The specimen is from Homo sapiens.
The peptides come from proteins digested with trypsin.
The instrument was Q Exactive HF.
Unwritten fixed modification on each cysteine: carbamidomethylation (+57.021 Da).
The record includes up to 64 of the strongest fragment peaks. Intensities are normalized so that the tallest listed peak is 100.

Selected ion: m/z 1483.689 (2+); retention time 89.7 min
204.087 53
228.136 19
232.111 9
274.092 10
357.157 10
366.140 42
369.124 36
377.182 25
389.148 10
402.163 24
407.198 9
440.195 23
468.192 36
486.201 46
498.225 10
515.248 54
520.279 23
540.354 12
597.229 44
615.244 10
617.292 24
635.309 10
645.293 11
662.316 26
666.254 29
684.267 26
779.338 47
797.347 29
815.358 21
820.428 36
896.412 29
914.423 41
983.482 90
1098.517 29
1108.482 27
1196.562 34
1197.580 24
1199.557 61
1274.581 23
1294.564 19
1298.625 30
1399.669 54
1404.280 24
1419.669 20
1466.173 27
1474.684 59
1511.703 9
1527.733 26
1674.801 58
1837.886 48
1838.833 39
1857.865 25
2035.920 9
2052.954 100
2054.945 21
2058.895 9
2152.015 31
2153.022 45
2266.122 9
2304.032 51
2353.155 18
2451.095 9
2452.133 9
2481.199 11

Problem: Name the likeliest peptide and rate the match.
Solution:
- EPCVESLVSQYFQTVTDYGKDLMEK, firm, 99%

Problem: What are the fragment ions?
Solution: y3 407.20 | y4 520.28 | y5 635.31 | y7 820.43 | y8 983.48 | y9 1098.52 | y10 1199.56 | y11 1298.63 | y12 1399.67 | y13 1527.73 | y14 1674.80 | y15 1837.89 | y17 2052.95 | y18 2152.02 | y21 2481.20 | b4 486.20 | b5 615.24 | b7 815.36 | b8 914.42 | y5-H2O 617.29 | y17-NH3 2035.92 | b3-H2O 369.12 | b4-H2O 468.19 | b5-H2O 597.23 | b6-H2O 684.27 | b7-H2O 797.35 | b8-H2O 896.41 | b11-H2O 1274.58 | prec-H2O++ 1474.68 | internal PCV 357.16 | internal FQT 377.18 | internal CVE 389.15 | y18 13C 2153.02

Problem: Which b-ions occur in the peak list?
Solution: b4, b5, b7 and b8.

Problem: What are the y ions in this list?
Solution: y3, y4, y5, y7, y8, y9, y10, y11, y12, y13, y14, y15, y17, y18 and y21.